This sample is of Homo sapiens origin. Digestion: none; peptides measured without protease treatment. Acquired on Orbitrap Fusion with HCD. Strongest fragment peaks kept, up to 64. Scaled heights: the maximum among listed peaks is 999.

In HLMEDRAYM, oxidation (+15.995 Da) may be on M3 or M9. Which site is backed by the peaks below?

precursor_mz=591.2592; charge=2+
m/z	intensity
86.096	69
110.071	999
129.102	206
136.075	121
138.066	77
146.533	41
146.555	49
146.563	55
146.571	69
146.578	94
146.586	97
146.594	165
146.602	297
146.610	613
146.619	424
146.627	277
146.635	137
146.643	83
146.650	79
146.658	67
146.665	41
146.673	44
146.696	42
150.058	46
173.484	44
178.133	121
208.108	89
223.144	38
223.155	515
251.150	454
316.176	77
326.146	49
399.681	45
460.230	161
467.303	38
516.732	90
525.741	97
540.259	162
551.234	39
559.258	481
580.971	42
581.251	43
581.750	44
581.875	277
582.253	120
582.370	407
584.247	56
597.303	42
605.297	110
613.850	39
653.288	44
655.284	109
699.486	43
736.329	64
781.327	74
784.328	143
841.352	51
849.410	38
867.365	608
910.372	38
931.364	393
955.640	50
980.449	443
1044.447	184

What is seen for y4 at 540.259, y5 at 655.284 and y6 at 784.328 fits M3 and does not fit M9. The position is M3, as in HLM[Oxidation]EDRAYM.

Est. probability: 0.99
Ions assigned:
86.10 → Imm-L/I
110.07 → Imm-H
136.08 → Imm-Y
150.06 → y1
223.16 → a2
251.15 → b2
399.68 → b6^2
516.73 → b8^2
540.26 → y4
559.26 → precursor-CH4SO^2
582.25 → precursor-H2O^2
655.28 → y5
781.33 → b6-NH3
784.33 → y6
867.37 → y7-CH4SO
931.36 → y7
980.45 → y8-CH4SO
1044.45 → y8